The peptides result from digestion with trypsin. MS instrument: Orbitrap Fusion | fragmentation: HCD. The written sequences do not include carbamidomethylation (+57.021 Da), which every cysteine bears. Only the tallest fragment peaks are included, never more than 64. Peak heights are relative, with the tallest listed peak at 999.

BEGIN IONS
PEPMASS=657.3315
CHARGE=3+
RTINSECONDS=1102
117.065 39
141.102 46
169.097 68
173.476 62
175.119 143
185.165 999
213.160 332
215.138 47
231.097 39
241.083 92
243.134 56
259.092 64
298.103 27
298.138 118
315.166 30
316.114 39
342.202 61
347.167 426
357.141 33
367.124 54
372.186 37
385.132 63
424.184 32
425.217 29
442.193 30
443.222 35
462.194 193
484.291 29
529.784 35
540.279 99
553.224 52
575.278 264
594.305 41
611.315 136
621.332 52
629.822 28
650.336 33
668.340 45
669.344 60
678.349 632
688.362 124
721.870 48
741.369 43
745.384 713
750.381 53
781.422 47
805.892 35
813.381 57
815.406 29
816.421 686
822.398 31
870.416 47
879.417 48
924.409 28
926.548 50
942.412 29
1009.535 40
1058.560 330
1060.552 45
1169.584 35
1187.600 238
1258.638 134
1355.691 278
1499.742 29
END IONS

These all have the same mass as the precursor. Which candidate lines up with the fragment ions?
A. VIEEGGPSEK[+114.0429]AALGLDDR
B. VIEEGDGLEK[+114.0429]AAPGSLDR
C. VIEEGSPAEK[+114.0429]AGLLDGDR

Choice C, VIEEGSPAEK[+114.0429]AGLLDGDR.

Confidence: confident, 99%
Annotation: 141.102 = int PA-CO; 169.097 = int PA; 175.119 = y1; 185.165 = a2; 213.160 = b2; 215.138 = int IE-CO; 231.097 = int EE-CO; 241.083 = int EE-H2O; 243.134 = int IE; 259.092 = int EE; 298.103 = int EEG-H2O; 298.138 = int PAE; 316.114 = int EEG; 342.202 = b3; 347.167 = y3; 372.186 = int EK[+114.0429]; 425.217 = int AEK[+114.0429]-H2O; 443.222 = int AEK[+114.0429]; 462.194 = y4; 484.291 = int K[+114.0429]AGL; 529.784 = y9^2; 540.279 = int PAEK[+114.0429]; 575.278 = y5; 594.305 = y10^2; 611.315 = int PAEK[+114.0429]A; 629.822 = y11^2; 668.340 = int PAEK[+114.0429]AG; 669.344 = y12-H2O^2; 678.349 = y12^2; 688.362 = y6; 721.870 = y13^2; 741.369 = y14-H2O^2; 745.384 = y7; 750.381 = y14^2; 805.892 = y15-H2O^2; 816.421 = y8; 870.416 = y16-H2O^2; 879.417 = y16^2; 1058.560 = y9; 1169.584 = y10-H2O; 1187.600 = y10; 1258.638 = y11; 1355.691 = y12; 1499.742 = y14